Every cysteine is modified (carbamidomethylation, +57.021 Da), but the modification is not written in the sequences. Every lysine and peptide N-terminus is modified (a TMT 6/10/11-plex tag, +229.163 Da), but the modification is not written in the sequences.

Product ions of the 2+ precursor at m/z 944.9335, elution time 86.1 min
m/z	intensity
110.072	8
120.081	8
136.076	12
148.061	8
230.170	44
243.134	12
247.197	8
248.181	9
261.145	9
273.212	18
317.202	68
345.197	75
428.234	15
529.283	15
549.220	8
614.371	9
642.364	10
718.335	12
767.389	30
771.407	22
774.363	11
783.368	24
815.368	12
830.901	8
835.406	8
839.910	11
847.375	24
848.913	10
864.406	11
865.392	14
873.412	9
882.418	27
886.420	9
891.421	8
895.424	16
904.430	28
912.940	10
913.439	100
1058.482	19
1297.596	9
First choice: DM[+15.9949]TLEGDDLILEIE with a potassium ion in place of a proton (+37.956 Da) (unlocalised)
Conf.: 0.40
Precursor neutral mass: 1887.852 Da
Annotation: 148.061 = y1+; 261.145 = y2+; 767.389 = y6+; 882.418 = y7+; 345.197 = b1+; 835.406 = b5+; 243.134 = y2-H2O+; 864.406 = y7-H2O+; 428.234 = b2-CH4SO+; 529.283 = b3-CH4SO+; 642.364 = b4-CH4SO+; 771.407 = b5-CH4SO+; 1058.482 = b8-CH4SO+; 317.202 = a1+; 912.940 = prec-CH4SO++; 230.170 = whole tag

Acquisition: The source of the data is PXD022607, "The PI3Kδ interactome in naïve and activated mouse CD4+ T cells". The sample derives from Mus musculus. Sample conditions: material: CD4+ T cell blasts; extract: streptavidin affinity purification; mixed: p110δ-AviTag vs control pull-down, unstimulated vs TCR-stimulated. Digestion: trypsin. Recorded with HCD fragmentation (instrument: Q Exactive Plus).